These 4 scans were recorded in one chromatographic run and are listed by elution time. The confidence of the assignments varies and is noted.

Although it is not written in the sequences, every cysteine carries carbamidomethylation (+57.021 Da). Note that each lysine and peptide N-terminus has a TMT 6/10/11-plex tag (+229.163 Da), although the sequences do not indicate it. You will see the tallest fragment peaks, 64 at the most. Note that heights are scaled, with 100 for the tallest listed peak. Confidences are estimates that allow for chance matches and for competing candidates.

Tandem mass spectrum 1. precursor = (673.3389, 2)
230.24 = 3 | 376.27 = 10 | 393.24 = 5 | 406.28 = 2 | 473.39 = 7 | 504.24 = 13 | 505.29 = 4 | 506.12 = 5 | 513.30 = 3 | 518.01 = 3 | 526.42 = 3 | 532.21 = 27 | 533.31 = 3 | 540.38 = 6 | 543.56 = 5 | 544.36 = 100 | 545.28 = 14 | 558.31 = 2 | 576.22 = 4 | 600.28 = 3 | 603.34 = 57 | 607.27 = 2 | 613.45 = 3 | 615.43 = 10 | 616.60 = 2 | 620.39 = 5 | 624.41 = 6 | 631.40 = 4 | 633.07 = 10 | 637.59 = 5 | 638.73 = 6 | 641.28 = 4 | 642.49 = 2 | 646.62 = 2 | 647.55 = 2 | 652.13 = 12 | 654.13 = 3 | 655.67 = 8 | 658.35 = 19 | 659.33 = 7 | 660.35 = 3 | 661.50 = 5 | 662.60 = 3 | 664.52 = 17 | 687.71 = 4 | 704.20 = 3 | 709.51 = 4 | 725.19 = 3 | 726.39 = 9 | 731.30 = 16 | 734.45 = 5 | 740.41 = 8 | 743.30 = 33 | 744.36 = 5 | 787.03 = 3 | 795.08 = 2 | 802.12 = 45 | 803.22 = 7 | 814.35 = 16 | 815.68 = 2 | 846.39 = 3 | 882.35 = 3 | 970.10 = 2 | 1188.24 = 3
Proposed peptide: not identified

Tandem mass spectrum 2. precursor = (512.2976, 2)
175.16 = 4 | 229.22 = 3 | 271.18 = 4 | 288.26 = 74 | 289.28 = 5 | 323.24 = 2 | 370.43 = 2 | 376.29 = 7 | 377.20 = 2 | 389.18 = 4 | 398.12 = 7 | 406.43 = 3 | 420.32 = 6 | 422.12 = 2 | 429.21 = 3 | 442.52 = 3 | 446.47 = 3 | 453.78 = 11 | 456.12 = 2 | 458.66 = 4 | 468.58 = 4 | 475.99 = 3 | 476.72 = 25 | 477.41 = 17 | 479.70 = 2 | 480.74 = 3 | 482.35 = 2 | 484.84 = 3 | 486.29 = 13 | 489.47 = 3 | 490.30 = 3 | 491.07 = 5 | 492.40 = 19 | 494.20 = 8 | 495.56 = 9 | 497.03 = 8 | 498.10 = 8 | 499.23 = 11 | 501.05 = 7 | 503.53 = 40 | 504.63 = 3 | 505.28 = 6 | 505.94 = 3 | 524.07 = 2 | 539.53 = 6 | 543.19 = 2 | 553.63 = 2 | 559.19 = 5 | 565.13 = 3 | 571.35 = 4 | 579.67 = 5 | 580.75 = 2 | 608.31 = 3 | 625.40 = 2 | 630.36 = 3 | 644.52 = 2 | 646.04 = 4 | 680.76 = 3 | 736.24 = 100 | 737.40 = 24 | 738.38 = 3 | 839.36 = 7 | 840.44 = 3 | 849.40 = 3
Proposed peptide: not identified

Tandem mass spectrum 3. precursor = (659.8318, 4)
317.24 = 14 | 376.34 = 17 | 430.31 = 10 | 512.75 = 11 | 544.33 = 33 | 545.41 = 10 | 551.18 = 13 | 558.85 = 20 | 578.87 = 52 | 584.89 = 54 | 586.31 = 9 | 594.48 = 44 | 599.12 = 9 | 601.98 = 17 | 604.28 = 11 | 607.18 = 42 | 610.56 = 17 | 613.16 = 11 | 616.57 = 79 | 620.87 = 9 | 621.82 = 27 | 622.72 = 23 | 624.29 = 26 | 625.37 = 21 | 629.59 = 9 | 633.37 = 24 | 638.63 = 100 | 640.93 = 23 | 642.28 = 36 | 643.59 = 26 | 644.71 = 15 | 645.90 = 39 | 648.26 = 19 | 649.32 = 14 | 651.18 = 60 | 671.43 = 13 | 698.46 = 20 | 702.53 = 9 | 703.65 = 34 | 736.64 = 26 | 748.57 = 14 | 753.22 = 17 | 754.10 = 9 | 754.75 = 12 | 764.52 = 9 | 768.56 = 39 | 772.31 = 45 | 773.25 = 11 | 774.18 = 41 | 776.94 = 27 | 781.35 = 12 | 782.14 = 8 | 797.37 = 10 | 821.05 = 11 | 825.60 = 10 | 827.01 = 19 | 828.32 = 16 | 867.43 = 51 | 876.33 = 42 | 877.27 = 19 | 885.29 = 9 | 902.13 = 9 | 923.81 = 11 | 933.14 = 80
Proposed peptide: not identified

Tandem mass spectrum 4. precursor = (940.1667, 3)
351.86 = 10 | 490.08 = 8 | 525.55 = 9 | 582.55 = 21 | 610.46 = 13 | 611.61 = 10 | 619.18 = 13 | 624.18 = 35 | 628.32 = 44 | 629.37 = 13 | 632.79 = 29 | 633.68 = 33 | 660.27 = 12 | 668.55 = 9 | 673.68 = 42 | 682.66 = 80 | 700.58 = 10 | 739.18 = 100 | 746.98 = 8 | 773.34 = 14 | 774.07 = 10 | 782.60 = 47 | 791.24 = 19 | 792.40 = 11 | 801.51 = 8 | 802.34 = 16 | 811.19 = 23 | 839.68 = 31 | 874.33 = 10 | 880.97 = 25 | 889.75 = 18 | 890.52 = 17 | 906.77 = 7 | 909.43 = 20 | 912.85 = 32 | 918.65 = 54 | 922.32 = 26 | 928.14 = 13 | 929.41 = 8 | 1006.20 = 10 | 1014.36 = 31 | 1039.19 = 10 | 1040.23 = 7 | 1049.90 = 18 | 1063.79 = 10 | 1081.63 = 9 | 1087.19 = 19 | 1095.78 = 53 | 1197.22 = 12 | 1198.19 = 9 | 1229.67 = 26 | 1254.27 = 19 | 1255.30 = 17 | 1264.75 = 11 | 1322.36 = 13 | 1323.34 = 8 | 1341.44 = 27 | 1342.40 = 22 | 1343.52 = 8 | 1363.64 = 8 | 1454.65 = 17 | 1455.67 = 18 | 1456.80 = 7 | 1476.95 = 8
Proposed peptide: unassigned

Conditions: The sample comes from Homo sapiens. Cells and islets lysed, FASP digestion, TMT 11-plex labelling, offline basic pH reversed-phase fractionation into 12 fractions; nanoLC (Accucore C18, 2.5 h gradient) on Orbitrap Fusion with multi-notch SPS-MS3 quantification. Conditions of this sample: run type: fraction series; material: hiPSC-derived pancreatic endocrine cells and adult pancreatic islets (mixed in TMT pool); extract: basic pH reversed-phase peptide fraction. Proteins were subjected to digestion with trypsin. Spectra were recorded on Orbitrap Fusion using CID fragmentation. Expect fragment mass errors of up to 0.5 m/z.